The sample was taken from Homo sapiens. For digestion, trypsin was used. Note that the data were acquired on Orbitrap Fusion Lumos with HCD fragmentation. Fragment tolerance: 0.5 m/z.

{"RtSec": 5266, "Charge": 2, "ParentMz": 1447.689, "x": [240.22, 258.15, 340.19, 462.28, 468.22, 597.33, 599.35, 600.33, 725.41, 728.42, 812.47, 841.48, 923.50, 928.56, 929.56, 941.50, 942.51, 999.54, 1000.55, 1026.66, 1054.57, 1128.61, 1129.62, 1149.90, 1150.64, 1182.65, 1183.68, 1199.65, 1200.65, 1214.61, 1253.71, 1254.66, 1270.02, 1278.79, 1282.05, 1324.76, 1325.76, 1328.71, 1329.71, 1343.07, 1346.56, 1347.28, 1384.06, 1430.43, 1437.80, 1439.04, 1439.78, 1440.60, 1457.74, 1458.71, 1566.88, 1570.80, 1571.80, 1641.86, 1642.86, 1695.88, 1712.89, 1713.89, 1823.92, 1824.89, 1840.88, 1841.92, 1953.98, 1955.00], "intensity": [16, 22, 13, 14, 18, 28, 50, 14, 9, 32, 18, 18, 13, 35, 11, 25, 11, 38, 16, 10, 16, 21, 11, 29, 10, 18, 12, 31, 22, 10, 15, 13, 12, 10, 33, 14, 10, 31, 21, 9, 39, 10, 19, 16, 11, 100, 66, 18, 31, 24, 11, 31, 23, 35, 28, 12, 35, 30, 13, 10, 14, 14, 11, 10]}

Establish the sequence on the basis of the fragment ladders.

The precursor at m/z 1447.689 with charge 2+ has a neutral mass of 2893.363 Da.

y series, reading in from the C-terminus, initial value water plus a proton (19.018):
y 462.28: +443.26 = a gap (residues unknown)
y 599.35: +137.07 = H
y 728.42: +129.07 = E
y 841.48: +113.06 = L/I
y 928.56: +87.08 = S
y 999.54: +70.98 = A
y 1128.61: +129.07 = E
y 1199.65: +71.04 = A
y 1328.71: +129.06 = E
y 1457.74: +129.03 = E
y 1570.80: +113.06 = L/I
y 1641.86: +71.06 = A
y 1712.89: +71.03 = A
y 1840.88: +127.99 = K/Q
y 1953.98: +113.10 = L/I
Last y -> MH+ (whole peptide): 940.39 = a gap (residues unknown)

b ions in order from the N-terminus, measured from a proton (1.007):
b 340.19: +339.18 = a gap (residues unknown)
b 468.22: +128.03 = K/Q
b 597.33: +129.11 = E
b 725.41: +128.08 = K/Q
b 812.47: +87.06 = S
b 941.50: +129.03 = E
b 1054.57: +113.07 = L/I
b 1182.65: +128.08 = K/Q
b 1253.71: +71.06 = A
b 1324.76: +71.05 = A
b 1437.80: +113.04 = L/I
b 1566.88: +129.08 = E
b 1695.88: +129.00 = E

Result: [339.18 Da](K/Q)E(K/Q)SEL(K/Q)AALEEAEASLEH[443.26 Da], incomplete where a mass is shown. L is written for L/I.

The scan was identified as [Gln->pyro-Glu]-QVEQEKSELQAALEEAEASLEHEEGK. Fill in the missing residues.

339.18 = [Gln->pyro-Glu]-QVE (calculated 339.143)
443.26 = EEGK (calculated 443.202)
Calculated mass 2893.347 Da; observed 2893.363 Da.

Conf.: very strong
Fragment annotation:
- 340.19: b3
- 462.28: y4
- 468.22: b4
- 597.33: b5
- 599.35: y5
- 600.33: y5 13C
- 725.41: b6
- 728.42: y6
- 812.47: b7
- 841.48: y7
- 923.50: b8-H2O
- 928.56: y8
- 929.56: y8 13C
- 941.50: b8
- 942.51: b8 13C
- 999.54: y9
- 1000.55: y9 13C
- 1026.66: a9
- 1054.57: b9
- 1128.61: y10
- 1129.62: y10 13C
- 1149.90: y21^2
- 1182.65: b10
- 1183.68: b10 13C
- 1199.65: y11
- 1200.65: y11 13C
- 1253.71: b11
- 1254.66: b11 13C
- 1324.76: b12
- 1325.76: b12 13C
- 1328.71: y12
- 1329.71: y12 13C
- 1346.56: b24^2
- 1437.80: b13
- 1439.04: parent-H2O^2
- 1457.74: y13
- 1458.71: y13 13C
- 1566.88: b14
- 1570.80: y14
- 1571.80: y14 13C
- 1641.86: y15
- 1642.86: y15 13C
- 1695.88: b15
- 1712.89: y16
- 1713.89: y16 13C
- 1823.92: y17-NH3
- 1824.89: y17-NH3 13C
- 1840.88: y17
- 1841.92: y17 13C
- 1953.98: y18
- 1955.00: y18 13C